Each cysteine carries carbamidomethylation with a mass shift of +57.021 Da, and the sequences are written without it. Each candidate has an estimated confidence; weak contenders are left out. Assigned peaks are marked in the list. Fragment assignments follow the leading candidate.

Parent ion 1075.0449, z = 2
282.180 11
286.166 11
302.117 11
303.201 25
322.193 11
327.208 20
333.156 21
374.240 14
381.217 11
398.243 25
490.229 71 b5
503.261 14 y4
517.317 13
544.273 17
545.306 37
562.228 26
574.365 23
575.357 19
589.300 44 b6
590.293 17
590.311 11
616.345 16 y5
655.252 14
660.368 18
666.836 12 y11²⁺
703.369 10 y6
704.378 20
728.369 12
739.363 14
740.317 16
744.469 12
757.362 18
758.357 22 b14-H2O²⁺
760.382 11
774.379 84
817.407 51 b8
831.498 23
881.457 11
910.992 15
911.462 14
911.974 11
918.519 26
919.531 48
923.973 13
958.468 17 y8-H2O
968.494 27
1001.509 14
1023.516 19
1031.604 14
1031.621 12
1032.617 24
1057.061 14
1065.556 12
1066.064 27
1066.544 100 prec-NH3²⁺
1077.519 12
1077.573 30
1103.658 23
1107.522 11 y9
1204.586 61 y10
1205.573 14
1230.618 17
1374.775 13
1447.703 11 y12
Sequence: AGFDVVLDKPMCLSLQEAR - 0.99
Elemental formula: C93H153N25O29S2; Calculated mass: 2148.0707 Da; Error: +2.1 ppm; Bonds covered: 9 of 18

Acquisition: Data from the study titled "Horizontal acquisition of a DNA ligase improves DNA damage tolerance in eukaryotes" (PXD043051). The sample under study is from Adineta vaga. The sample: material: whole animal soluble protein extract. Peptides were produced with trypsin as the protease. For these measurements the instrument was timsTOF Pro.